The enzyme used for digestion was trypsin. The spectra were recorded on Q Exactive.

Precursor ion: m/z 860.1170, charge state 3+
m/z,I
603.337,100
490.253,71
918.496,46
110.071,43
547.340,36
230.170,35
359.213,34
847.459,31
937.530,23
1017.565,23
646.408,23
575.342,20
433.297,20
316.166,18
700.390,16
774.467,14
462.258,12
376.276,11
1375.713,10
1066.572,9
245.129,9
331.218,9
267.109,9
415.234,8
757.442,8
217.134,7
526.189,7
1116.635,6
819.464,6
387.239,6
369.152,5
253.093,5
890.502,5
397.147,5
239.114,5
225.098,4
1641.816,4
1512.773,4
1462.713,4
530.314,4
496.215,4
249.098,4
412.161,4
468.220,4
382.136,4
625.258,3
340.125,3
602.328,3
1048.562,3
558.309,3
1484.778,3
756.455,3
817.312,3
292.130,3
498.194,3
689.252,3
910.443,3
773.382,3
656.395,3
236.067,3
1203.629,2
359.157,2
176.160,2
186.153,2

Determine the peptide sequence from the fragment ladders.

The 3+ precursor at m/z 860.1170 corresponds to a neutral mass of 2577.329 Da.

The y series goes from the C-terminus, and its starting value is water plus a proton (19.018):
y1 376.276: +357.258 = K(+229.16)
y2 433.297: +57.021 = G
y3 547.340: +114.043 = N
y4 646.408: +99.068 = V
y5 774.467: +128.059 = Q
y6 937.530: +163.063 = Y
y7 1066.572: +129.042 = E
y8 1203.629: +137.057 = H
y? 1462.713: +259.084 = a gap that may be C(+57.02) + V, or M + Q (this step gives no order)
End of the y ladder to MH+: 1115.62 = a gap, left open

The b series is read from the N-terminus and starts from a proton (1.007):
b1 359.213: +358.206 = E with the terminal +229.16
b2 490.253: +131.040 = M
b3 603.337: +113.084 = L/I
b4 700.390: +97.053 = P
b5 847.459: +147.069 = F
b6 918.496: +71.037 = A
b7 1017.565: +99.069 = V
b8 1116.635: +99.070 = V
b? 1375.713: +259.078 = a gap, left open
b? 1512.773: +137.060 = H
b? 1641.816: +129.043 = E

Combined: [TMT6plex]-EMLPFAVV[gap 259.078]HEYQVNGK[TMT6plex]. These steps give only the mass of each gap. Any L could be I.

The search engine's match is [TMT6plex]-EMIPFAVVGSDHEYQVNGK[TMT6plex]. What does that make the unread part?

- GSD: calculated 259.080, observed 259.078
Its calculated mass is 2577.330 Da, and the precursor gives 2577.329.

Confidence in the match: 0.99
What each peak is: 376.28 -> y1+ +K[TMT6plex], 433.30 -> y2+ +G, 547.34 -> y3+ +N, 646.41 -> y4+ +V, 774.47 -> y5+ +Q, 937.53 -> y6+ +Y, 1066.57 -> y7+ +E, 1203.63 -> y8+ +H, 1462.71 -> y11+ +GSD, 359.21 -> b1+ +[TMT6plex]-E, 490.25 -> b2+ +M, 603.34 -> b3+ +I, 700.39 -> b4+ +P, 847.46 -> b5+ +F, 918.50 -> b6+ +A, 1017.57 -> b7+ +V, 1116.64 -> b8+ +V, 1375.71 -> b11+ +GSD, 1512.77 -> b12+ +H, 1641.82 -> b13+ +E, 530.31 -> y3-NH3+, 757.44 -> y5-NH3+, 1048.56 -> y7-H2O+, 331.22 -> a1+, 462.26 -> a2+, 575.34 -> a3+, 819.46 -> a5+, 890.50 -> a6+, 1484.78 -> a12+, 217.13 -> internal-PF-CO, 225.10 -> internal-DH-CO, 239.11 -> internal-HE-CO, 245.13 -> internal-PF, 249.10 -> internal-HE-H2O, 253.09 -> internal-DH, 267.11 -> internal-HE, 292.13 -> internal-YQ, 316.17 -> internal-PFA, 340.13 -> internal-SDH, 359.16 -> internal-VGSD, 382.14 -> internal-DHE, 397.15 -> internal-GSDH, 415.23 -> internal-PFAV, 110.07 -> Imm-H, 230.17 -> intact tag